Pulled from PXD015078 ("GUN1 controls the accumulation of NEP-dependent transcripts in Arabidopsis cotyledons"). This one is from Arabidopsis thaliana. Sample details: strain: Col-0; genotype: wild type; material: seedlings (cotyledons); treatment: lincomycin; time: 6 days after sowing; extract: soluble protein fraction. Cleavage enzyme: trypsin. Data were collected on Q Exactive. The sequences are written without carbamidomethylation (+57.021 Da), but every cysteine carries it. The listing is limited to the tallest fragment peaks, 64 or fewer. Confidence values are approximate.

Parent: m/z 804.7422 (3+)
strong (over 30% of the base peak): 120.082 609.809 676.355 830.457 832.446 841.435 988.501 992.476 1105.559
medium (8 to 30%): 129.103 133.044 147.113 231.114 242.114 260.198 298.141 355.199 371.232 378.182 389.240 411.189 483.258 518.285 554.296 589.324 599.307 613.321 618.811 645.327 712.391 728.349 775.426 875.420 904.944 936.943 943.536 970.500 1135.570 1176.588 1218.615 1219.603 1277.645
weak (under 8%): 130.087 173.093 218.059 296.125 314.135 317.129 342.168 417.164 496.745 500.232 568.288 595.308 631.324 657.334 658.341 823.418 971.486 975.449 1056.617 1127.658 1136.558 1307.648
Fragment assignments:
147.113 y1 +K
260.198 y2 +L
389.240 y3 +E
518.285 y4 +E
589.324 y5 +A
676.355 y6 +S
775.426 y7 +V
832.446 y8 +G
992.476 y9 +C
496.745 y9++
1105.559 y10 +L
1176.588 y11 +A
1277.645 y12 +T
613.321 b6
712.391 b7 +V
841.435 b8 +E
988.501 b9 +F
1135.570 b10 +F
1307.648 b12 +TA
129.103 y1-H2O
130.087 y1-NH3
371.232 y3-H2O
658.341 y6-H2O
975.449 y9-NH3
595.308 b6-H2O
823.418 b8-H2O
970.500 b9-H2O
1218.615 b11-H2O
173.093 int(TA)
218.059 int(CG)
296.125 int(PSE-H2O)
314.135 int(PSE)
317.129 int(CGV)
417.164 int(SAEE)
599.307 int(PSESVV)
120.082 imm(F)
133.044 imm(C(cam))
Possible identities: {"LPSESVVEFFTALCGVSAEELK": "firm"}
Modifications: only the fixed ones; Elemental formula: C108H170N24O36S; Calculated mass: 2411.1930 Da; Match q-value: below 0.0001; Observed mass: 2411.205 Da; Order not shown by the fragments: L1-V6